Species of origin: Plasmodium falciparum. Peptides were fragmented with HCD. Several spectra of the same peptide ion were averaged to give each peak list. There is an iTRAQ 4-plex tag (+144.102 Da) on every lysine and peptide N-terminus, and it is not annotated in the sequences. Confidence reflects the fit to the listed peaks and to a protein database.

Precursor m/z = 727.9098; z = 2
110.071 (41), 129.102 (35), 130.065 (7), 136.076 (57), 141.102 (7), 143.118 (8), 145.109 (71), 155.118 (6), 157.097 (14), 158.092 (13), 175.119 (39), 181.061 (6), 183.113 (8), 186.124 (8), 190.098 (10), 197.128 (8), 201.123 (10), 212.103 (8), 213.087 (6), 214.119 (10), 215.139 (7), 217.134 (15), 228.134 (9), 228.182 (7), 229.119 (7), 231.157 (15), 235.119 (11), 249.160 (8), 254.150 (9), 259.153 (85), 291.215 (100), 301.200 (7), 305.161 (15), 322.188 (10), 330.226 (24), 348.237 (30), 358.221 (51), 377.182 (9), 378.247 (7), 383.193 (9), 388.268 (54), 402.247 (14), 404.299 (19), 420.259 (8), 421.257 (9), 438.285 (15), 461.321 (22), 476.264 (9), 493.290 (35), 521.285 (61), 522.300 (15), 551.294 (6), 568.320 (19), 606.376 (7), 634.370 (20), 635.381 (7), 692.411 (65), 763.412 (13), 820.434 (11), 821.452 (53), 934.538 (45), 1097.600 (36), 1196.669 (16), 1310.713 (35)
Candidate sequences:
1) NVYIEGITVFR	0.99
Calculated mass: 1453.8051 Da
Labelled peaks: 259.153 = b1 | 145.109 = cleaved tag | 692.411 = y6 | 521.285 = b3 | 136.076 = imm. Y | 821.452 = y7 | 358.221 = b2 | 934.538 = y8 | 175.119 = y1 | 1097.600 = y9 | 493.290 = a3 | 330.226 = a2 | 634.370 = b4 | 1196.669 = y10 | 305.161 = y2-NH3 | 522.300 = y4 | 231.157 = a1 | 158.092 = y1-NH3 | 763.412 = b5 | 820.434 = b6 | 322.188 = y2 | 201.123 = int(TV) | 421.257 = y3 | 183.113 = int(TV-H2O) | 197.128 = int(IT-H2O) | 635.381 = b4 isotope | 606.376 = a4 | 215.139 = int(IT)